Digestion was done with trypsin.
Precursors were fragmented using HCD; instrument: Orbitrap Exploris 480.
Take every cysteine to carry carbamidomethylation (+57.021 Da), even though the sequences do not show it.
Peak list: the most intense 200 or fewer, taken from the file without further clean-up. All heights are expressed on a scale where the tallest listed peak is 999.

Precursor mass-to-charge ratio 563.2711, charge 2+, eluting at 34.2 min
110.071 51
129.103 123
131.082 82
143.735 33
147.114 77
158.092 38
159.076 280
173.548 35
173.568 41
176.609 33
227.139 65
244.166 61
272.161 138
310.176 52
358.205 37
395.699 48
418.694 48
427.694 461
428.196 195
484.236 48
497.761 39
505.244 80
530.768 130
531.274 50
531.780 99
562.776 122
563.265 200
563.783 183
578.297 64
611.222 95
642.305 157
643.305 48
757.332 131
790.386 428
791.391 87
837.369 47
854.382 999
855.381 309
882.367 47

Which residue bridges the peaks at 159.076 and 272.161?
The gap equals 113.085 and corresponds to leucine or isoleucine (L/I), which has a residue mass of 113.084.

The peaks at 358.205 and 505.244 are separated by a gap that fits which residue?
A residue mass of 147.035, that of methionine (M) with oxidation, matches the observed gap of 147.039.

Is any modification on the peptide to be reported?
Yes, as follows: oxidation on M7.

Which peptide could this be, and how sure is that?
* SAIPDHM[+15.9949]NPK	99%

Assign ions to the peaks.
147.114 -> y1 +K, 244.166 -> y2 +P, 358.205 -> y3 +N, 505.244 -> y4 +M[+15.9949], 642.305 -> y5 +H, 757.332 -> y6 +D, 854.382 -> y7 +P, 427.694 -> y7²⁺, 159.076 -> b2 +SA, 272.161 -> b3 +I, 484.236 -> b5 +PD, 882.367 -> b8 +HM[+15.9949]N, 129.103 -> y1-H2O, 227.139 -> y2-NH3, 790.386 -> y7-CH4SO, 837.369 -> y7-NH3, 418.694 -> y7-H2O²⁺, 131.082 -> a2, 531.274 -> precursor-CH4SO²⁺, 611.222 -> internal-PDHM[+15.9949]N, 110.071 -> imm. H, 428.196 -> y7²⁺ iso1, 643.305 -> y5 iso1, 791.391 -> y7-CH4SO iso1, 855.381 -> y7 iso1